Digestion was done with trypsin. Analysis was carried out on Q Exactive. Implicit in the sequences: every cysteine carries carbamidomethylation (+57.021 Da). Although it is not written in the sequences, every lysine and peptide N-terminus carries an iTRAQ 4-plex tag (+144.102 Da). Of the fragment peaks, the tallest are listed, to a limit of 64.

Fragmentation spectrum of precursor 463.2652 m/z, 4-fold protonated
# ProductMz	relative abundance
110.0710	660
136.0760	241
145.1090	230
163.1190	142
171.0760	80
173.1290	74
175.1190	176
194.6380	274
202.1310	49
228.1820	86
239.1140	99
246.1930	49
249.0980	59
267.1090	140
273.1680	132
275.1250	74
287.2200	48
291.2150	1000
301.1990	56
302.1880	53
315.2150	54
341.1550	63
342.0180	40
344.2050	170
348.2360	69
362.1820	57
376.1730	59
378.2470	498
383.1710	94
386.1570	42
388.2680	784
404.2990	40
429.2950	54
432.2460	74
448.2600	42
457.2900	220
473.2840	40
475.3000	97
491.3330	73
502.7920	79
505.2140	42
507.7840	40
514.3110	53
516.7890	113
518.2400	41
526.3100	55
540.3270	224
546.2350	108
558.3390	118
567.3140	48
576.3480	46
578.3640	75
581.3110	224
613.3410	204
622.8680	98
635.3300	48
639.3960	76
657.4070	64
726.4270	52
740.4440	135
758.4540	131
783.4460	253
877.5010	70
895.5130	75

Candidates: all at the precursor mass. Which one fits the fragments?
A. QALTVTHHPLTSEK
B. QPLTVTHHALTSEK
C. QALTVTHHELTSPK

Answer: C, QALTVTHHELTSPK.

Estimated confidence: 0.99
Peak annotations:
291.2150,y1
388.2680,y2
110.0710,Imm-H
194.6380,y2²⁺
145.1090,cleaved tag
540.3270,b4-H2O
581.3110,b9²⁺
457.2900,b3
344.2050,b2
267.1090,internal HE
740.4440,b6-H2O
273.1680,b1
758.4540,b6
558.3390,b4
516.7890,b8²⁺
239.1140,internal TH
475.3000,y3
639.3960,b5-H2O
895.5130,b7
275.1250,internal HH
877.5010,b7-H2O
657.4070,b5
376.1730,internal THH
249.0980,internal HE-H2O
429.2950,a3
576.3480,y4
505.2140,internal THHE
448.2600,b7²⁺
507.7840,b8-H2O²⁺